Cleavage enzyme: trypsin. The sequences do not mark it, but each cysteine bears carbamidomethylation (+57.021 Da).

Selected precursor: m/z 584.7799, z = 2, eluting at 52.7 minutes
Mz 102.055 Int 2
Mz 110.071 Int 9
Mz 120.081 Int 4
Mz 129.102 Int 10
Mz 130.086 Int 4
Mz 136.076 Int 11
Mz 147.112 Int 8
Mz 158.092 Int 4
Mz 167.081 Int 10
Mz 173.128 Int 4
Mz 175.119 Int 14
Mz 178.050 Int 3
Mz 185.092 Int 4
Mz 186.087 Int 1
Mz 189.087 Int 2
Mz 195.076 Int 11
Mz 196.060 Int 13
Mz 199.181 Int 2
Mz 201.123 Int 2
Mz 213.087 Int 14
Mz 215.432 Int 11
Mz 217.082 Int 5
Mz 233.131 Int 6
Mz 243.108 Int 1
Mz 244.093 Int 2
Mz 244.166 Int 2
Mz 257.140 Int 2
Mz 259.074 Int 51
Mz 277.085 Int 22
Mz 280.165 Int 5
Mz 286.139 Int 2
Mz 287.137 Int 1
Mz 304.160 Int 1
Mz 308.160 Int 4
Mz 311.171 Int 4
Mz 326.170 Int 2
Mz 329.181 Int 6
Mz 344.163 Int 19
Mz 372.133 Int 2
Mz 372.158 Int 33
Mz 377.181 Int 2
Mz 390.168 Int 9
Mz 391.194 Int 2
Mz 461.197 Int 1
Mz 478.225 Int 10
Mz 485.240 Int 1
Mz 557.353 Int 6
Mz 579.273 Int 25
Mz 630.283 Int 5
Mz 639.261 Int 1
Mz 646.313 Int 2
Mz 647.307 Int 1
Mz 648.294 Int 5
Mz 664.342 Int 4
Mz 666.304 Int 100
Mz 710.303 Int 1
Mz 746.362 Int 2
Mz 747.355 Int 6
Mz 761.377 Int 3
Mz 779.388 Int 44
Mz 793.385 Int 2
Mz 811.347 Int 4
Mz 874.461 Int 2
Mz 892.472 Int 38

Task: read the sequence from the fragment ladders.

At charge 2+, a precursor m/z of 584.7799 gives a neutral mass of 1167.545 Da.

y fragments, read from the C-terminus, starting with one water and one proton (19.018):
y1 175.119: +156.101 = R
y2 304.160: +129.041 = E
y3 391.194: +87.034 = S
y4 478.225: +87.031 = S
y5 579.273: +101.048 = T
y6 666.304: +87.031 = S
y7 779.388: +113.084 = L/I
y8 892.472: +113.084 = L/I
The whole peptide (MH+) lies 276.08 above the last y ion, matching a gap that fits E + M(+15.99) (order open)

b-ion series, N-terminus onward, starting at 1.007 (a proton):
b2 277.085: +276.078 = a gap that fits E + M(+15.99) (order open)
b3 390.168: +113.083 = L/I

Result: [276.078]LLSTSSER, incomplete where a mass is shown. I and L are not distinguished.

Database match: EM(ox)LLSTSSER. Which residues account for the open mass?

The gap of 276.078 is EM(ox), calculated 276.078.
Total: 1167.544 Da calculated, 1167.545 Da from the precursor.

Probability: 99%
Peak annotations: 102.06 a1, 158.09 y1-NH3, 173.13 int. LS-CO, 175.12 y1, 189.09 int. ST, 201.12 int. LS, 213.09 b2-CH4SO, 217.08 int. SE, 259.07 b2-H2O, 277.09 b2, 287.14 y2-NH3, 304.16 y2, 326.17 b3-CH4SO, 372.16 b3-H2O, 390.17 b3, 391.19 y3, 461.20 y4-NH3, 478.23 y4, 485.24 b4-H2O, 579.27 y5, 648.29 y6-H2O, 666.30 y6, 761.38 y7-H2O, 779.39 y7, 874.46 y8-H2O, 892.47 y8